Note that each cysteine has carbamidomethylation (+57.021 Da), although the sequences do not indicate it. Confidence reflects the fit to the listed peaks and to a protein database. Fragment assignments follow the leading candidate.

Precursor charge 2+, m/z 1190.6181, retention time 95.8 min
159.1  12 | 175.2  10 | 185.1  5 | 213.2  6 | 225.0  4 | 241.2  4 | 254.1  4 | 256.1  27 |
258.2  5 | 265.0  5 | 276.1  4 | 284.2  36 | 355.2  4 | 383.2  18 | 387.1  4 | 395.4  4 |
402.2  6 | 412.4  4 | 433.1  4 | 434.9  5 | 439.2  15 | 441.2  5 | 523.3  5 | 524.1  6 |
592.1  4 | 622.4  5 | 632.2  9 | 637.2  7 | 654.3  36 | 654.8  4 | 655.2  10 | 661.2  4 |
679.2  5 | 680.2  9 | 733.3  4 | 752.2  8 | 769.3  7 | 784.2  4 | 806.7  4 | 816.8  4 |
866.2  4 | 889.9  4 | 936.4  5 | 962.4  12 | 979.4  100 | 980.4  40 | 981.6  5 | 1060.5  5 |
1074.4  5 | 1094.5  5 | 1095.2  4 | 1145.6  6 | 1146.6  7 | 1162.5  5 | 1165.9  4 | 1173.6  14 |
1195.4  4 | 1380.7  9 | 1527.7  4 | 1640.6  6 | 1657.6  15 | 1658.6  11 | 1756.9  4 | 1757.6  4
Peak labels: y1 175.2, y2 276.1, y3 439.2, y5 654.3, y6 769.3, y8 979.4, y9 1094.5, y12 1380.7, y15 1657.6, y16 1756.9, b2 213.2, y2-H2O 258.2, y4-NH3 523.3, y6-NH3 752.2, y8-NH3 962.4, a2 185.1, imm(W) 159.1, y8 iso1 980.4, y15 iso1 1658.6
Peptide candidates:
1. LVKPWVGGYTGKDPLDNTYTR, 99%
Mods: none
Calculated mass: 2379.2223 Da
Mass error: -0.3 ppm
Matched intensity: 51%
Protein: Periplasmic oligopeptide-binding protein OppA (oppA, P23843)
Location: 516-536
Species: Escherichia coli
Residues whose order the peaks leave open: L1-V2, K3-W5, G7-Y9, T10-K12, P14-L15, N17-T18

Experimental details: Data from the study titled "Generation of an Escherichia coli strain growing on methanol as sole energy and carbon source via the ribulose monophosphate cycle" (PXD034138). Derived from Escherichia coli. Recorded for this sample: material: cells. Digestion of the proteins employed trypsin. Measured on Orbitrap Fusion Lumos. Fragment masses are of low resolution, good to about 0.5 m/z.